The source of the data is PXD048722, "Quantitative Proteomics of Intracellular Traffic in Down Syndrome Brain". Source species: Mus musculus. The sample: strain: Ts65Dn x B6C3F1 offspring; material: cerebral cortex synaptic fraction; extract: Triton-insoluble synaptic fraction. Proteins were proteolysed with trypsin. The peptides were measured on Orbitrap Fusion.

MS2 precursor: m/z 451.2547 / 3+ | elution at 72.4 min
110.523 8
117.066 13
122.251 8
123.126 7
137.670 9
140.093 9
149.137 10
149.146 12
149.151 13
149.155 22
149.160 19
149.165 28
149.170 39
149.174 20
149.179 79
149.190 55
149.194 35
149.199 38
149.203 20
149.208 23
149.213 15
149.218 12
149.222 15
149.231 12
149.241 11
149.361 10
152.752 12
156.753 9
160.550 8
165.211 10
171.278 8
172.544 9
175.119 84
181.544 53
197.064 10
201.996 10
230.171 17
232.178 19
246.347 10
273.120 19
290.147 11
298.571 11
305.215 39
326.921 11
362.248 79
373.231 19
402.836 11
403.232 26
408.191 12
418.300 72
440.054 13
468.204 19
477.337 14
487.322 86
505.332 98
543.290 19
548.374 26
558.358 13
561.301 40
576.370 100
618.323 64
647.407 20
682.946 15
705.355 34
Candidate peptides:
  [TMTpro]-LSAASGGTLDR (confidence 0.99)
Formula: C50[13C]7H99N15[15N]2O20
Calculated mass: 1350.7428 Da
Error: -0.4 ppm
Intensity explained: 46%
Bond coverage: 9 of 10
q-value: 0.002
Neutral mass: 1350.742 Da
Order not shown by the fragments: G7-T8
Matched peaks:
y1 175.119
y2 290.147
y3 403.232
y5 561.301
y6 618.323
y7 705.355
b1 418.300
b2 505.332
b3 576.370
b4 647.407
y2-17 273.120
y5-18 543.290
b2-18 487.322
b3-18 558.358
a2 477.337
a3 548.374
intact tag 305.215